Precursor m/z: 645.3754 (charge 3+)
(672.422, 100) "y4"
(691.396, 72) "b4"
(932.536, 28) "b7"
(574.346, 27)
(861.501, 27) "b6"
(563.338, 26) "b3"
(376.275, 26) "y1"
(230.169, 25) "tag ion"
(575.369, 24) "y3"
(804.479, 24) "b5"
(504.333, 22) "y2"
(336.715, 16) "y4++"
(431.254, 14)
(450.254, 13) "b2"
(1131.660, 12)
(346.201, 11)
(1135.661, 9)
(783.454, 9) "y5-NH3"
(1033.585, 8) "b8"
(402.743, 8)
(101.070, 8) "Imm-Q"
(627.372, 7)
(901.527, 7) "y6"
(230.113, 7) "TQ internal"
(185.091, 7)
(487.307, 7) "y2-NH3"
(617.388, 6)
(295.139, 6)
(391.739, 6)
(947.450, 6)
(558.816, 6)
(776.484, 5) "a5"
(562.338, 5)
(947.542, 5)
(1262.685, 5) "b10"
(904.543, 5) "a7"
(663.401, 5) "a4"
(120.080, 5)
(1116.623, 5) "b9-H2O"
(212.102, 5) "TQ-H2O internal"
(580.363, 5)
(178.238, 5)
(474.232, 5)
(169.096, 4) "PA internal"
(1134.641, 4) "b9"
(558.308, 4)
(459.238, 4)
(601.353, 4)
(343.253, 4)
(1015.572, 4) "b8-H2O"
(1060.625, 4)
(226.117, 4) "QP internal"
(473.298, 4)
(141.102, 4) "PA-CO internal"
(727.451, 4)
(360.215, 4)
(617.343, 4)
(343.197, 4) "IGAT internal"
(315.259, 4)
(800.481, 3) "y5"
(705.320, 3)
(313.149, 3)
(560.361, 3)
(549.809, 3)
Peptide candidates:
1) (tmt)-GYLQIGATTQPAQK(tmt), 99%
Chemical formula: C81[13C]8H146N20[15N]2O25 | Backbone bonds with an ion: 12 of 13 | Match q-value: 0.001 | Specificity: one end was not made by the enzyme

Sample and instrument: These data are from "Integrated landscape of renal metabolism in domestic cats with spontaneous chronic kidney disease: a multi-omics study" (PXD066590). The analysed material came from Felis catus. Protein digestion was performed with trypsin. Measured on Orbitrap Fusion Lumos.